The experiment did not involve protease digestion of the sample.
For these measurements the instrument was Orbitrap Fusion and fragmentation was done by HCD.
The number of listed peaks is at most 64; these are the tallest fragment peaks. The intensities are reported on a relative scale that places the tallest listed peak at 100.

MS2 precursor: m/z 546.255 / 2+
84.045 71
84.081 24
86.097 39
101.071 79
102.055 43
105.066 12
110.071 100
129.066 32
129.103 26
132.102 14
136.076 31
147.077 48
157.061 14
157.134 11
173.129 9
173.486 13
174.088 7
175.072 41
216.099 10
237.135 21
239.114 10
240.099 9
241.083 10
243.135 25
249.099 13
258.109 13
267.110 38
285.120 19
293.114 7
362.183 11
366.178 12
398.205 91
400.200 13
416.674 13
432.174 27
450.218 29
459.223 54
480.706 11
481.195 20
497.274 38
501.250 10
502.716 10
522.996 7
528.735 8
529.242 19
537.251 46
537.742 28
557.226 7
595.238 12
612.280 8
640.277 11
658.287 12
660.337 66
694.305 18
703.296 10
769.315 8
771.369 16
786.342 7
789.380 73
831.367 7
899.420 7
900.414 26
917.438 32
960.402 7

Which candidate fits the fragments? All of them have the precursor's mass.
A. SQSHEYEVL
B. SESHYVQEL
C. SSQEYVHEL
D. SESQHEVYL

(C)

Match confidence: 99%
Fragment assignments: 84.045 -> immonium E-18, 86.097 -> immonium L/I, 101.071 -> immonium Q, 102.055 -> immonium E, 110.071 -> immonium H, 132.102 -> y1, 136.076 -> immonium Y, 147.077 -> a2, 157.061 -> b2-18, 175.072 -> b2, 216.099 -> SQ internal, 237.135 -> VH internal, 239.114 -> HE-28 internal, 240.099 -> QE-18 internal, 243.135 -> y2-18, 249.099 -> HE-18 internal, 258.109 -> QE internal, 267.110 -> HE internal, 285.120 -> b3-18, 293.114 -> EY internal, 366.178 -> VHE internal, 398.205 -> y3, 400.200 -> YVH internal, 432.174 -> b4, 450.218 -> y7-18^2, 459.223 -> y7^2, 480.706 -> b8^2, 497.274 -> y4, 529.242 -> EYVH internal, 537.251 -> precursor-18^2, 537.742 -> precursor-17^2, 595.238 -> b5, 660.337 -> y5, 694.305 -> b6, 771.369 -> y6-18, 789.380 -> y6, 831.367 -> b7, 899.420 -> y7-18, 900.414 -> y7-17, 917.438 -> y7, 960.402 -> b8